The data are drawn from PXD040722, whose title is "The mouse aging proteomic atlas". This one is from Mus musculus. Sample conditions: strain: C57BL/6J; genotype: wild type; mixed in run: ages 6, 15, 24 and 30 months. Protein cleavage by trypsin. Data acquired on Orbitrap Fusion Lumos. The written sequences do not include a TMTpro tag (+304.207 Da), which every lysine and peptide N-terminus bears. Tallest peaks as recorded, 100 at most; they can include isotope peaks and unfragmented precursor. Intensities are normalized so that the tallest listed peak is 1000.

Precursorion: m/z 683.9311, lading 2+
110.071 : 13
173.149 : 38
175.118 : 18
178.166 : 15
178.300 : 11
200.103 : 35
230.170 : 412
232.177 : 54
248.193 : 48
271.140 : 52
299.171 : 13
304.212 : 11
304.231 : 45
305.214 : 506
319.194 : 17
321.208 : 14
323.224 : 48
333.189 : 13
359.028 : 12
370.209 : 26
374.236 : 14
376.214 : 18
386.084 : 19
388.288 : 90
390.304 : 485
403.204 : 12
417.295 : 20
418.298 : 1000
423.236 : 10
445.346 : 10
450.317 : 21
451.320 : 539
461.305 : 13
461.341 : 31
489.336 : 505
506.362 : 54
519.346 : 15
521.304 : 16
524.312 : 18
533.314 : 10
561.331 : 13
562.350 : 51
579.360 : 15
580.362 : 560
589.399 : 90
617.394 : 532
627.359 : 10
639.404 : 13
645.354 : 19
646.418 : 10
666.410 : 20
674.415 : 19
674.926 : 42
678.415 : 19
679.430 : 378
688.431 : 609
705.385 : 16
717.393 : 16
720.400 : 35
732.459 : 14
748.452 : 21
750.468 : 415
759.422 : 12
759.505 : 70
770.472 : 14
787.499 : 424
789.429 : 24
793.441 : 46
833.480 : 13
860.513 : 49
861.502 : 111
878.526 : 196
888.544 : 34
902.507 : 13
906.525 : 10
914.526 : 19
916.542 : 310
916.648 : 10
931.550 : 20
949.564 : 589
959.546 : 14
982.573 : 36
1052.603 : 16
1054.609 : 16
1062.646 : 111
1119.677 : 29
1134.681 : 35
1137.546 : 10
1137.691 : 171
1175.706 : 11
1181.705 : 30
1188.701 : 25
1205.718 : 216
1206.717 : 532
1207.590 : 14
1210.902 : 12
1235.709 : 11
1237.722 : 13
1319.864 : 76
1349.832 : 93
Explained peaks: {"451.320": "y1", "580.362": "y2", "679.430": "y3", "750.468": "y4", "878.526": "y5", "949.564": "y6", "418.298": "b1", "489.336": "b2", "617.394": "b3", "688.431": "b4", "787.499": "b5", "916.542": "b6", "562.350": "y2-18", "732.459": "y4-18", "860.513": "y5-18", "861.502": "y5-17", "931.550": "y6-18", "770.472": "b5-17", "390.304": "a1", "461.341": "a2", "589.399": "a3", "759.505": "a5", "888.544": "a6", "674.926": "prec-18^2", "200.103": "int AQ", "271.140": "int AQA", "299.171": "int QAV", "370.209": "int AQAV", "305.214": "cleaved tag"}
Proposed sequence: IAQAVEK
Probability correct: 99%
Chemical formula: C49[13C]14H109N11[15N]4O17 | Calculated monoisotopic mass: 1365.8477 Da | Error: -0.0 ppm | Bond coverage: 6 of 6 | Source protein: Beta-enolase (Eno3, P21550) | Measured neutral mass: 1365.848 Da | Stretches of unproven order: none